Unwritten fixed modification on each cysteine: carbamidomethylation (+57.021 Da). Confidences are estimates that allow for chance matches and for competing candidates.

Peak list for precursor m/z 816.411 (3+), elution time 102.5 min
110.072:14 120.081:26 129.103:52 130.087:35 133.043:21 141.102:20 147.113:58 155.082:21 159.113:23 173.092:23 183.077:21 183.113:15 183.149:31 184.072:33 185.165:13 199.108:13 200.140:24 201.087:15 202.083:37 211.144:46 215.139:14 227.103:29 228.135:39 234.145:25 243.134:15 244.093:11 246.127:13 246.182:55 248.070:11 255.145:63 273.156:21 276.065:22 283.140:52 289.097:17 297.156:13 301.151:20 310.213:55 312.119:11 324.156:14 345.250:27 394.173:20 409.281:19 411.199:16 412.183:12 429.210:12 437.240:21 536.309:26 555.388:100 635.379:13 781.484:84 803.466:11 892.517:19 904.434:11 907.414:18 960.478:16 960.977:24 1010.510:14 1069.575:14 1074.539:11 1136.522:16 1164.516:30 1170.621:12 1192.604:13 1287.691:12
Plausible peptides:
1. GGSVQVLEDQELTCQPEPLVVK + a sodium ion in place of a proton (+21.982 Da) (site open) (confidence 90%)
Ion assignments: y1-H2O = 129.103 | y1-NH3 = 130.087 | imm. C(cam) = 133.043 | y1 = 147.113 | int. PL-CO = 183.149 | b3-H2O = 184.072 | int. PE-CO = 199.108 | int. VQ-CO = 200.140 | b3 = 202.083 | int. PL = 211.144 | int. LT = 215.139 | int. PE = 227.103 | int. VQ = 228.135 | int. LE = 243.134 | y2 = 246.182 | a4 = 273.156 | b4-H2O = 283.140 | int. CQ = 289.097 | b4 = 301.151 | int. PLV = 310.213 | int. PEP = 324.156 | y3 = 345.250 | int. PLVV = 409.281 | b5-H2O = 411.199 | b5-NH3 = 412.183 | b5 = 429.210 | int. PEPL = 437.240 | int. PEPLV = 536.309 | y5 = 555.388 | int. PEPLVV = 635.379 | y7 = 781.484 | y8-NH3 = 892.517 | b9 = 907.414 | y16++ = 960.478 | y16++ M+1 = 960.977 | y9 = 1069.575 | a11 = 1136.522 | b11 = 1164.516 | y10 = 1170.621

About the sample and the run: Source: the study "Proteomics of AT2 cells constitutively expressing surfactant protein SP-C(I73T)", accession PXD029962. Organism(s): Mus musculus. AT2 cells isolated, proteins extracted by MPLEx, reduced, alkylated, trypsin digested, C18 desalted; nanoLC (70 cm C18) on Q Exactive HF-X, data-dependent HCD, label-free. Experimental condition: strain: C57BL/6J; material: isolated lung alveolar type 2 cells; genotype: Sftpc I73T knock-in (I73T/CreERT). Peptides were generated by digestion with trypsin. Fragmentation = HCD.